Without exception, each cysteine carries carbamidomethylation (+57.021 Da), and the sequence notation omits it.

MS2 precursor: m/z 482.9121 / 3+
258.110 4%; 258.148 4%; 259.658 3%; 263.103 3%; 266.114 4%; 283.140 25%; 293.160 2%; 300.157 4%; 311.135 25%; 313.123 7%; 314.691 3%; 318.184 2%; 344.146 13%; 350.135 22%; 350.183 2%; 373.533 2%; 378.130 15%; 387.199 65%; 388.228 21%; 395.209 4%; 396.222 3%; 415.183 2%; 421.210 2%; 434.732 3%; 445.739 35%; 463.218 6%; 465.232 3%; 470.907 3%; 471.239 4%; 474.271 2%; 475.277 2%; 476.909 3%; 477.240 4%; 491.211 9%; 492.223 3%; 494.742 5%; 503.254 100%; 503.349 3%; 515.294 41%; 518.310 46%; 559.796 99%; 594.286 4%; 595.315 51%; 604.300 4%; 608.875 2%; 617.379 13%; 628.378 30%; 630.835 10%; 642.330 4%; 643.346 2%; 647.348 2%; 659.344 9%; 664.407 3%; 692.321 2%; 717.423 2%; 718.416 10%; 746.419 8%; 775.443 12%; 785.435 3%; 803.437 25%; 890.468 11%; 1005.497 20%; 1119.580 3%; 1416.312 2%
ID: EGAALDDFLKPDR
Posterior probability: 0.99
Modified residues: none; Theoretical neutral mass: 1445.7151 Da; Error: -0.4 ppm; Matched intensity: 71%; Backbone bonds with an ion: 10 of 12; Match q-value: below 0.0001; Protein match: UDP-glucose 6-dehydrogenase (MXAN_1048, Q1DDG4); Location: 153-165; Organism: Myxococcus xanthus; Observed mass: 1445.714 Da; Residues the ladder does not order: P11-R13
Peaks accounted for: 503.254 -> y8^2; 559.796 -> y9^2; 387.199 -> y3; 595.315 -> y10^2; 515.294 -> y4; 445.739 -> y7^2; 628.378 -> y5; 311.135 -> b4-H2O; 388.228 -> y6^2; 1005.497 -> y8; 378.130 -> internal DDF; 344.146 -> internal LDD; 775.443 -> y6; 890.468 -> y7; 630.835 -> y11^2; 491.211 -> internal LDDF; 659.344 -> y12^2; 494.742 -> y8-NH3^2; 477.240 -> precursor-NH3^3; 300.157 -> internal ALD; 258.148 -> y4^2; 258.110 -> b3; 476.909 -> precursor-H2O^3; 314.691 -> y5^2; 263.103 -> internal DF; 415.183 -> internal ALDD

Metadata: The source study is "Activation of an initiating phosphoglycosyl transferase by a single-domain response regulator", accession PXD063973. In terms of species, the sample is from Myxococcus xanthus DK 1622. Experimental condition: strain: DK1622 background; material: cells. Proteins were proteolysed with trypsin. Acquired on Orbitrap Exploris 480 with HCD.